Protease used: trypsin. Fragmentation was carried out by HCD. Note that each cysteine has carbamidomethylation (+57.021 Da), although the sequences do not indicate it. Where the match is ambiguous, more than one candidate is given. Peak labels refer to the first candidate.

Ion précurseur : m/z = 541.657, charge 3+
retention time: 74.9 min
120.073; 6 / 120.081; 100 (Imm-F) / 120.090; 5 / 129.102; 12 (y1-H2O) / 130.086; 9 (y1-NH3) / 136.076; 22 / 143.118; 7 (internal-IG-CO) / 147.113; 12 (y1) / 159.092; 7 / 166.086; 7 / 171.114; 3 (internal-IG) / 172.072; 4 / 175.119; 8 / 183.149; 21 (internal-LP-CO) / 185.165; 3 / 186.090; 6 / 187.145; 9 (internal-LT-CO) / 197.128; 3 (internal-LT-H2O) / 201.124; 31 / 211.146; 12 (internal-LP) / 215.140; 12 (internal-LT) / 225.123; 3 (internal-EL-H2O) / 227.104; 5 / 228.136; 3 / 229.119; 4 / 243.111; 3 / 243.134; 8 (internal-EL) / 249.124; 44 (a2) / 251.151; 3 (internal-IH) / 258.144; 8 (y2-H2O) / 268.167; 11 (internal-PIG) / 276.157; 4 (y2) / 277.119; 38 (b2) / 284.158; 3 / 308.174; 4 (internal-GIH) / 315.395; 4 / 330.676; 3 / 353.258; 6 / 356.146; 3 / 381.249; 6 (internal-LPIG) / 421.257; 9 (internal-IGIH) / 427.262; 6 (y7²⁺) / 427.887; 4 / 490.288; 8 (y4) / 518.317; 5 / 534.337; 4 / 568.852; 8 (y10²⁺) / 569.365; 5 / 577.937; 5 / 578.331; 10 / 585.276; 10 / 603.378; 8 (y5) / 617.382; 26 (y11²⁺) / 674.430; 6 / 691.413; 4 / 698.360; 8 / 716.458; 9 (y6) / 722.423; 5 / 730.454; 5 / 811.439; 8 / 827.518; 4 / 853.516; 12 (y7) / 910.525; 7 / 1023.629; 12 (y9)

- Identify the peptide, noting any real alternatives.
  1. FELPIGIHLLTLEK | secure

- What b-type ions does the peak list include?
  b2.

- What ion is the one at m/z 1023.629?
  m/z 1023.629 corresponds to y9, i.e. the last 9 residues (GIHLLTLEK), charge 1+.